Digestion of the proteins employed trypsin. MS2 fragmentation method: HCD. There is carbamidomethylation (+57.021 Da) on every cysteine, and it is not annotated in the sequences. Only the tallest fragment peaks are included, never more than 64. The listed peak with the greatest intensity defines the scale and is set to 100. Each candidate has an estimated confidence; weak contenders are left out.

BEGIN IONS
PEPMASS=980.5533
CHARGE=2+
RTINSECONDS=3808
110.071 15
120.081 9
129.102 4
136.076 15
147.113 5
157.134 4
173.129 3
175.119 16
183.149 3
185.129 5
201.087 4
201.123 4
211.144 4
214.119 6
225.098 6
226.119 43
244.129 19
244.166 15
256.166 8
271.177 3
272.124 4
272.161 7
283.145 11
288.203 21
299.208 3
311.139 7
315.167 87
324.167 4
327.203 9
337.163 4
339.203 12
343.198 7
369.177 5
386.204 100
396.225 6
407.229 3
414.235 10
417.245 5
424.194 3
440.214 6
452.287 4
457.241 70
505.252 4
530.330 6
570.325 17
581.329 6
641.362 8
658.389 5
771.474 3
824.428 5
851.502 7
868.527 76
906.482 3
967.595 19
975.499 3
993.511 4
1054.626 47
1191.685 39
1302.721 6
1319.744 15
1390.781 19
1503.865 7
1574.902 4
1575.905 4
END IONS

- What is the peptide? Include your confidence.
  {"[Carbamyl]-SLAAALAQHSVPLQLELR": "secure"}

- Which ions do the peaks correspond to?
  110.071: imm H | 157.134: internal LA-CO | 175.119: y1+ | 183.149: internal PL-CO | 185.129: internal LA | 211.144: internal PL | 214.119: internal AAA | 225.098: internal HS | 226.119: b2-H2O+ | 244.129: b2+ | 256.166: internal LAA | 271.177: y2-NH3+ | 288.203: y2+ | 315.167: b3+ | 324.167: internal HSV | 327.203: internal LAAA | 337.163: internal AQH | 339.203: internal PLQ | 386.204: b4+ | 417.245: y3+ | 424.194: internal AQHS | 452.287: internal PLQL | 457.241: b5+ | 530.330: y4+ | 570.325: b6+ | 581.329: internal PLQLE | 641.362: b7+ | 658.389: y5+ | 771.474: y6+ | 851.502: y7-NH3+ | 868.527: y7+ | 906.482: b9+ | 967.595: y8+ | 975.499: b10-H2O+ | 993.511: b10+ | 1054.626: y9+ | 1191.685: y10+ | 1302.721: b13+ | 1319.744: y11+ | 1390.781: y12+ | 1503.865: y13+ | 1574.902: y14+ | 1575.905: y14+ iso1

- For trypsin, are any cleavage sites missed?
  Missed sites: 0.

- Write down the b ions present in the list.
  b2, b3, b4, b5, b6, b7, b9, b10 and b13.